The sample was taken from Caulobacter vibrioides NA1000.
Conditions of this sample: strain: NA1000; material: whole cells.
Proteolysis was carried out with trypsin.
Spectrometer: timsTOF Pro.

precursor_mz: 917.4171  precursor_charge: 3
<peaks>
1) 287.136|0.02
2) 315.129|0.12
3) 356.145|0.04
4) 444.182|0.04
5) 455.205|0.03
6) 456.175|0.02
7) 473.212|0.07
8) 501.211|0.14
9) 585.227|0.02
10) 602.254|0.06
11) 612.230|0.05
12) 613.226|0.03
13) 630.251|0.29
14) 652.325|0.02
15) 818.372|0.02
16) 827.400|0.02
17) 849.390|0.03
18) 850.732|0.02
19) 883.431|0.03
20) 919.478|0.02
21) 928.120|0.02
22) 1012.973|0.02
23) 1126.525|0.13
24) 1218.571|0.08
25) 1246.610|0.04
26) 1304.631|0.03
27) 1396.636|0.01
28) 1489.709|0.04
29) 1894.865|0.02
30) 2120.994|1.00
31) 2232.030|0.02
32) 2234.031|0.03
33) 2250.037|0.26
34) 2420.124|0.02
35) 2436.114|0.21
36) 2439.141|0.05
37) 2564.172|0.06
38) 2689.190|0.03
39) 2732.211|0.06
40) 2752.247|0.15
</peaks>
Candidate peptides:
1) ADQWEPEELYWGPESTWLDDKR | fairly confident, 90%
Elemental formula: C125H172N30O41
Theoretical neutral mass: 2749.2296 Da
Precursor error: -0.1 ppm
From protein: Catalase-peroxidase (katG, O31066)
Fragment assignments:
<peaks>
1) 287.136|0.02 [a3]
2) 315.129|0.12 [b3]
3) 356.145|0.04 [int. EPE]
4) 444.182|0.04 [unassigned]
5) 455.205|0.03 [unassigned]
6) 456.175|0.02 [unassigned]
7) 473.212|0.07 [a4]
8) 501.211|0.14 [b4]
9) 585.227|0.02 [unassigned]
10) 602.254|0.06 [a5]
11) 612.230|0.05 [unassigned]
12) 613.226|0.03 [b5-NH3]
13) 630.251|0.29 [b5]
14) 652.325|0.02 [unassigned]
15) 818.372|0.02 [y13-NH3 2+]
16) 827.400|0.02 [unassigned]
17) 849.390|0.03 [unassigned]
18) 850.732|0.02 [unassigned]
19) 883.431|0.03 [y14 2+]
20) 919.478|0.02 [unassigned]
21) 928.120|0.02 [unassigned]
22) 1012.973|0.02 [unassigned]
23) 1126.525|0.13 [unassigned]
24) 1218.571|0.08 [y19 2+]
25) 1246.610|0.04 [y10]
26) 1304.631|0.03 [unassigned]
27) 1396.636|0.01 [unassigned]
28) 1489.709|0.04 [y12]
29) 1894.865|0.02 [unassigned]
30) 2120.994|1.00 [y17]
31) 2232.030|0.02 [y18-H2O]
32) 2234.031|0.03 [unassigned]
33) 2250.037|0.26 [y18]
34) 2420.124|0.02 [unassigned]
35) 2436.114|0.21 [y19]
36) 2439.141|0.05 [unassigned]
37) 2564.172|0.06 [y20]
38) 2689.190|0.03 [unassigned]
39) 2732.211|0.06 [unassigned]
40) 2752.247|0.15 [unassigned]
</peaks>